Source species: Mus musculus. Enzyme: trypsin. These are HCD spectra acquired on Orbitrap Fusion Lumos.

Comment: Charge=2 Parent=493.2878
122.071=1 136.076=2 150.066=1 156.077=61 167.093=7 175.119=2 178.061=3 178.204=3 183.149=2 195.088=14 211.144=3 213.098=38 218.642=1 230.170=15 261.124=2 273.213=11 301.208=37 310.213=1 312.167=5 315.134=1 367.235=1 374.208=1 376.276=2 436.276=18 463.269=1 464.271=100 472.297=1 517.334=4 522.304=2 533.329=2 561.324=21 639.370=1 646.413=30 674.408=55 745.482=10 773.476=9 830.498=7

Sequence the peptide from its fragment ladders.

The precursor, m/z 493.2878 with charge state 2+, has neutral mass 984.561 Da.

For the y series, read from the C-terminus and start from water plus a proton (19.018):
y1 156.077: +137.059 = H
y2 213.098: +57.021 = G
y3 312.167: +99.069 = V
y5 522.304: +210.137 = a gap consistent with L/I + P
How far from the last y ion to MH+? 463.26 = a gap consistent with A + Y, or F + S, or H + P, after taking off the terminal +229.16

b-ion ladder, read starting at the N-terminus, from a single proton (1.007):
b1 301.208: +300.201 = A with the terminal +229.16
b2 464.271: +163.063 = Y
b3 561.324: +97.053 = P
b4 674.408: +113.084 = L/I
b5 773.476: +99.068 = V
b6 830.498: +57.022 = G
From the last b ion to the whole peptide (MH+, less water): 137.06 = H

The match is the peptide (tmt)-AYPLVGH. Its calculated mass is 984.560 Da. The steps do not tell L from I, so the letters chosen there are not shown by the ladders.

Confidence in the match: 0.99
Fragment annotation:
136.076: imm Y
156.077: y(1)
183.149: internal PL-CO
195.088: y(2)-H2O
211.144: internal PL
213.098: y(2)
230.170: intact tag
261.124: internal YP
273.213: a(1)
301.208: b(1)
310.213: internal PLV
312.167: y(3)
367.235: internal PLVG
374.208: internal YPL
436.276: a(2)
464.271: b(2)
522.304: y(5)
533.329: a(3)
561.324: b(3)
646.413: a(4)
674.408: b(4)
745.482: a(5)
773.476: b(5)
830.498: b(6)